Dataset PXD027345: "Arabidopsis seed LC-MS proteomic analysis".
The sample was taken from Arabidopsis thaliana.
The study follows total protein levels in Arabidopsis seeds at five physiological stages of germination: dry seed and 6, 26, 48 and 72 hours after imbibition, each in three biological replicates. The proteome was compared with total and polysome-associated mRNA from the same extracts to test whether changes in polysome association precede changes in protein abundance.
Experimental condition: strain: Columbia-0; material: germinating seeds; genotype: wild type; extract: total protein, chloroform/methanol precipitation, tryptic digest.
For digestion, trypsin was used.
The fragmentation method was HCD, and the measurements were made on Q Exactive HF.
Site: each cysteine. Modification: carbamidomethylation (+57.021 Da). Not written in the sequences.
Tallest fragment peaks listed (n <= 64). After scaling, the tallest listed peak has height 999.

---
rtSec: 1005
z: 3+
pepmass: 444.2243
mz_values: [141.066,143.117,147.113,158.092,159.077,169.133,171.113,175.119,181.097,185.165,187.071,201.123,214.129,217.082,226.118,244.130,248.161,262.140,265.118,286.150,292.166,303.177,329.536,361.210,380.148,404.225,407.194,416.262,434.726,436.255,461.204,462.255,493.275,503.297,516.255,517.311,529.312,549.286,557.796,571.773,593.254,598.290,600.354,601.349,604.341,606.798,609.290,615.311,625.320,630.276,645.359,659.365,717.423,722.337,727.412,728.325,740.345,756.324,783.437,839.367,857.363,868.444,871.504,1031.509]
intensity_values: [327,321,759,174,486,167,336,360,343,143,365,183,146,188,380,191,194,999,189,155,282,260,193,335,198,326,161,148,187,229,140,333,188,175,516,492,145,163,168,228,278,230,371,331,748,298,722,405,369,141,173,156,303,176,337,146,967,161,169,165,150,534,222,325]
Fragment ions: y1 at 147.113; y2 at 262.140; y3 at 361.210; y4 at 462.255; y5 at 625.320; y6 at 740.345; y7 at 868.444; y7 2+ at 434.726; y8 at 1031.509; y8 2+ at 516.255; y10 2+ at 609.290; b2 at 171.113; y2-H2O at 244.130; y6-H2O at 722.337; y9-H2O 2+ at 571.773; a2 at 143.117; internal-DYT at 380.148; internal-YKD at 407.194
Proposed peptides:
1. LGEYKDYTVDK, probability 0.99
Mods: none; Monoisotopic mass: 1329.6452 Da; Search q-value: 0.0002; Neutral mass: 1329.651 Da